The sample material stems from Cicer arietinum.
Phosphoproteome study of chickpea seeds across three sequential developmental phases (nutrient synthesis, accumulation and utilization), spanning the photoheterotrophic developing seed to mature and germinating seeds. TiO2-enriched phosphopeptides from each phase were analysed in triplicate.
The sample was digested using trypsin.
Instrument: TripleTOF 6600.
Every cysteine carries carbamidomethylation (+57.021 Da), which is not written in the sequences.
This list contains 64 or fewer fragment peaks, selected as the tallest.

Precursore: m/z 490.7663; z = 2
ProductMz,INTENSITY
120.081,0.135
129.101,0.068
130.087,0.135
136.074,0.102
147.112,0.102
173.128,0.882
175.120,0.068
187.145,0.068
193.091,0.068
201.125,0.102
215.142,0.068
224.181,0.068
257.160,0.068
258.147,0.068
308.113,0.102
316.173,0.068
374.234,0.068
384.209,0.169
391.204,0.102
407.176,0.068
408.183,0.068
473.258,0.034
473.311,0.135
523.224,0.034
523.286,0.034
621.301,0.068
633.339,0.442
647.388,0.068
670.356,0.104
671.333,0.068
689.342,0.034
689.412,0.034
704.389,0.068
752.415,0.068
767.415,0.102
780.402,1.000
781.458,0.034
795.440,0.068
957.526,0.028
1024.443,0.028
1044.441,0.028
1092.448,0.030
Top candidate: SIFCVVQK
Confidence: very strong
Precursor error: +2.0 ppm | Bond coverage: 5 of 7 | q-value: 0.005 | Species: Cicer arietinum
Marked peaks: 780.40 (y6) | 173.13 (a2) | 633.34 (y5) | 120.08 (imm F) | 130.09 (y1-NH3) | 473.31 (y4) | 147.11 (y1) | 201.13 (b2) | 129.10 (y1-H2O) | 257.16 (y2-H2O) | 258.15 (y2-NH3) | 374.23 (y3) | 407.18 (internal-FCV)